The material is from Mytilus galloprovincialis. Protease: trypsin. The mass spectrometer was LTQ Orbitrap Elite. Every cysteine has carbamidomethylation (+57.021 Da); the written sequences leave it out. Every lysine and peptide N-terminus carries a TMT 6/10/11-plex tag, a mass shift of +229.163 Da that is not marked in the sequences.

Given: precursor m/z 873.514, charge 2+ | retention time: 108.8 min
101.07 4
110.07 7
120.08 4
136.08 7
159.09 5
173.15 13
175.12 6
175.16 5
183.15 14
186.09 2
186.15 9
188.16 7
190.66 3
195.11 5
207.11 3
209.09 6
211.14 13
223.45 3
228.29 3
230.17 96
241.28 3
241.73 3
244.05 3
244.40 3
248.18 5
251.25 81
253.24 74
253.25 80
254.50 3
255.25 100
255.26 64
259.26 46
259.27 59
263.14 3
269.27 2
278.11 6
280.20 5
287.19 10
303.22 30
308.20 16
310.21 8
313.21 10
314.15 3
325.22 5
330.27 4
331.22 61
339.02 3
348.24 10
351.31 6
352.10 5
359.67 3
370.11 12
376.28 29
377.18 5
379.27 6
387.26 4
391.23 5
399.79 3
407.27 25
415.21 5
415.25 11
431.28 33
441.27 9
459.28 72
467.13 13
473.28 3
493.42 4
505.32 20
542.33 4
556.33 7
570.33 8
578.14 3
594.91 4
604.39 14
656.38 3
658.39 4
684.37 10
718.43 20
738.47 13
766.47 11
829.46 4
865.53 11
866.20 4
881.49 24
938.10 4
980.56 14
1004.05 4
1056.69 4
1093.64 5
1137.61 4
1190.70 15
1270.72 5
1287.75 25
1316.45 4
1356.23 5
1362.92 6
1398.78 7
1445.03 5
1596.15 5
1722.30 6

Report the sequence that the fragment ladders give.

The neutral mass calculated from the precursor m/z 873.514 and charge 2+ is 1745.013 Da.

The y ladder begins at 19.018 (water plus a proton) and is read from the C-terminus:
y1 376.28: +357.26 = K(+229.16)
y2 505.32: +129.04 = E
y3 604.39: +99.07 = V
y4 718.43: +114.04 = N
y5 881.49: +163.06 = Y
y6 980.56: +99.07 = V
y7 1093.64: +113.08 = L/I
y8 1190.70: +97.06 = P
y9 1287.75: +97.05 = P
End of the y ladder to MH+: 458.27 = possibly Q + T, after taking off the terminal +229.16

b-ion ladder, read starting at the N-terminus, from a single proton (1.007):
b1 331.22: +330.21 = T with the terminal +229.16
b2 459.28: +128.06 = Q
b3 556.33: +97.05 = P
b5 766.47: +210.14 = possibly L/I + P
b6 865.53: +99.06 = V

Match = TQPPIVYNVEK, mass (calc.) = 1745.013 Da. These steps cannot tell L from I.

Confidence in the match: confident, 99%
Explained peaks: [(101.07, "immonium Q"), (136.08, "immonium Y"), (230.17, "tag ion"), (303.22, "a1"), (308.20, "internal PPI"), (310.21, "internal PIV"), (331.22, "b1"), (376.28, "y1"), (377.18, "internal VYN"), (407.27, "internal PPIV"), (431.28, "a2"), (441.27, "b2-H2O"), (459.28, "b2"), (505.32, "y2"), (556.33, "b3"), (570.33, "internal PPIVY"), (604.39, "y3"), (684.37, "internal PPIVYN"), (718.43, "y4"), (738.47, "a5"), (766.47, "b5"), (865.53, "b6"), (881.49, "y5"), (980.56, "y6"), (1093.64, "y7"), (1190.70, "y8"), (1270.72, "y9-NH3"), (1287.75, "y9"), (1398.78, "y10-NH3")]